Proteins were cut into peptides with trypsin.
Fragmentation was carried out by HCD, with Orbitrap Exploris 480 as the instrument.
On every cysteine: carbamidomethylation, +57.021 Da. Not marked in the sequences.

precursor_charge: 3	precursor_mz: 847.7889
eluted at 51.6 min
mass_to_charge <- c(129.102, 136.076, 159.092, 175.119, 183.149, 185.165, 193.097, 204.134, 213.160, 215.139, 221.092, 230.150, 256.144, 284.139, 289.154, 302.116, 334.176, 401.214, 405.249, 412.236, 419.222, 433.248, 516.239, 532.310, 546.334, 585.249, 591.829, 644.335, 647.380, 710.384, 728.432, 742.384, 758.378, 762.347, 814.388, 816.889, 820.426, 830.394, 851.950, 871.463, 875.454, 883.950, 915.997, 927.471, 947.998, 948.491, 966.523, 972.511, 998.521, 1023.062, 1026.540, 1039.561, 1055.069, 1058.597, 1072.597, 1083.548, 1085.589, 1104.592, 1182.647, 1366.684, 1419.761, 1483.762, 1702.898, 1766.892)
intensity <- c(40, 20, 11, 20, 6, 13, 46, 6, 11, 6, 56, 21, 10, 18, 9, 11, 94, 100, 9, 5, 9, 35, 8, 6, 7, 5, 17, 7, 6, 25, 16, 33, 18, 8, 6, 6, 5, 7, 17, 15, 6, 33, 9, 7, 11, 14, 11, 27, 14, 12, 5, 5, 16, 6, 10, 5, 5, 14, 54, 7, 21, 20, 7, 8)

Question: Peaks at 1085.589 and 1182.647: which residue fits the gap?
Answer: gap=97.058; residue=proline (P); residue mass=97.053

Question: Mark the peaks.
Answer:
175.119  y1
401.214  y3
516.239  y4
644.335  y5
758.378  y6
871.463  y7
972.511  y8
1085.589  y9
1182.647  y10
591.829  y10++
1483.762  y13
742.384  y13++
1766.892  y15
883.950  y15++
947.998  y16++
998.521  y17++
1055.069  y18++
1104.592  y19++
221.092  b2
334.176  b3
433.248  b4
546.334  b5
647.380  b6
1058.597  b9
1419.761  y13-CH4SO
710.384  y13-CH4SO++
1702.898  y15-CH4SO
851.950  y15-CH4SO++
915.997  y16-CH4SO++
966.523  y17-CH4SO++
1023.062  y18-CH4SO++
1072.597  y19-CH4SO++
193.097  a2
405.249  a4
185.165  LV-CO internal
213.160  LV internal
215.139  IT internal
230.150  TK internal
256.144  PW-CO internal
284.139  PW internal
302.116  PGM[Oxidation] internal
412.236  KPW internal
585.249  PWPGM[Oxidation] internal
136.076  Y immonium
159.092  W immonium

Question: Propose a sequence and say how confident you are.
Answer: GYLVITKPWPGM[Oxidation]PLTINKDPER
Probability: 0.99

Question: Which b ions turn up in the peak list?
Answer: b2, b3, b4, b5, b6 and b9.

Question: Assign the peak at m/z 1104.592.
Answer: m/z 1104.592 is assigned as y19++, that is, the last 19 residues (VITKPWPGMPLTINKDPER), charge 2+.

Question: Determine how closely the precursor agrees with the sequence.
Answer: The mass error is -0.5 ppm, as the calculated m/z is 847.7893.